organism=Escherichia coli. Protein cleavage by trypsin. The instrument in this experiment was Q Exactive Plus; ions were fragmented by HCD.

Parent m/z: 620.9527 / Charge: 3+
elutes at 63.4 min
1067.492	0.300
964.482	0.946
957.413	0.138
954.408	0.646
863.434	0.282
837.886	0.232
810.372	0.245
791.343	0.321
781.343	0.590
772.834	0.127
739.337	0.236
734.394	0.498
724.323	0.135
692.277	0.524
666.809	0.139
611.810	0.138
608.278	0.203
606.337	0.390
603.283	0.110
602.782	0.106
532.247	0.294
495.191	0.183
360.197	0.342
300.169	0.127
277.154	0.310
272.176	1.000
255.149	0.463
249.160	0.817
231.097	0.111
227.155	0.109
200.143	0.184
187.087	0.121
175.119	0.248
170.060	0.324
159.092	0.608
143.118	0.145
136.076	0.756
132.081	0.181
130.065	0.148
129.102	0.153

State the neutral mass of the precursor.
From (m/z − 1.00728) × 3 we get 1859.836 Da.

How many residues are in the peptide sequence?
16 residues in total.

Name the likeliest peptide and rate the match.
WINDGAHIYVC[+57.0215]GDANR - confident, 99%

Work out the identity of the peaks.
imm. Y = 136.076, imm. W = 159.092, y1 = 175.119, a2 = 272.176, b2 = 300.169, y3 = 360.197, y5 = 532.247, y10(2+) = 602.782, y10(2+) M+1 = 603.283, y12(2+) = 666.809, y6 = 692.277, y13(2+) = 724.323, y14-NH3(2+) = 772.834, y14(2+) = 781.343, y7 = 791.343, y15(2+) = 837.886, y8 = 954.408, y9 = 1067.492
Another precursor seems to contribute: YLTEQGFQVR, 2+, precursor 620.82. Ions: b2 = 277.154, y5 = 606.337, y6 = 734.394, y7 = 863.434, y8 = 964.482